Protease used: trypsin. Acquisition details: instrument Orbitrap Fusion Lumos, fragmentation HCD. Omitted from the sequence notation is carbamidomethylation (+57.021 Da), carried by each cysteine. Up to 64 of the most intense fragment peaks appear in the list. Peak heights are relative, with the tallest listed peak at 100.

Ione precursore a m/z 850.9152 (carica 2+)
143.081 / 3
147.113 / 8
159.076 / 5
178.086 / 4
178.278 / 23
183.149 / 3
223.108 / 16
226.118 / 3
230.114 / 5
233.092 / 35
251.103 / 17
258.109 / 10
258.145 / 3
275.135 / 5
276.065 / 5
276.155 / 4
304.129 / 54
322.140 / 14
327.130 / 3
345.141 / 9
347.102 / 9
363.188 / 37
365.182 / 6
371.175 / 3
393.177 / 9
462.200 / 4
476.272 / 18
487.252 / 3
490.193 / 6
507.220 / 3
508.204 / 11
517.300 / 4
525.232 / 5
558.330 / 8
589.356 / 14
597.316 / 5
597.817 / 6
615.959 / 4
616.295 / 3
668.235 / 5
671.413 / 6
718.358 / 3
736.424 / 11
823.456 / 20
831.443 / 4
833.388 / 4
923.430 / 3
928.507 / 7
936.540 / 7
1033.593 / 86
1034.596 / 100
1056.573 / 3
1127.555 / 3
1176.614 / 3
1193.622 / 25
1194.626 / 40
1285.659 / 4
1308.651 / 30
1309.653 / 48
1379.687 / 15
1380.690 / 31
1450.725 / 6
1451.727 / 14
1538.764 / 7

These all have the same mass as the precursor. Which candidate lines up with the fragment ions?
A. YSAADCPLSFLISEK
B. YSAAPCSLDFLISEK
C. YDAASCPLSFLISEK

Chosen: A (YSAADCPLSFLISEK). Compare the matched b and y ions: 20 for A, 12 for B and 14 for C.

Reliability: 99%
Assigned peaks:
147.113  y(1)
276.155  y(2)
363.188  y(3)
476.272  y(4)
589.356  y(5)
736.424  y(6)
823.456  y(7)
936.540  y(8)
1033.593  y(9)
517.300  y(9)^2+
1193.622  y(10)
597.316  y(10)^2+
1308.651  y(11)
1379.687  y(12)
1450.725  y(13)
251.103  b(2)
322.140  b(3)
393.177  b(4)
508.204  b(5)
668.235  b(6)
258.145  y(2)-H2O
233.092  b(2)-H2O
304.129  b(3)-H2O
490.193  b(5)-H2O
223.108  a(2)
365.182  a(4)
143.081  internal AA
159.076  internal SA
230.114  internal SAA
258.109  internal AAD
276.065  internal DC
345.141  internal SAAD
347.102  internal ADC
371.175  internal CPL
558.330  internal PLSFL
671.413  internal PLSFLI
597.817  y(10)^2+ 13C
1034.596  y(9) 13C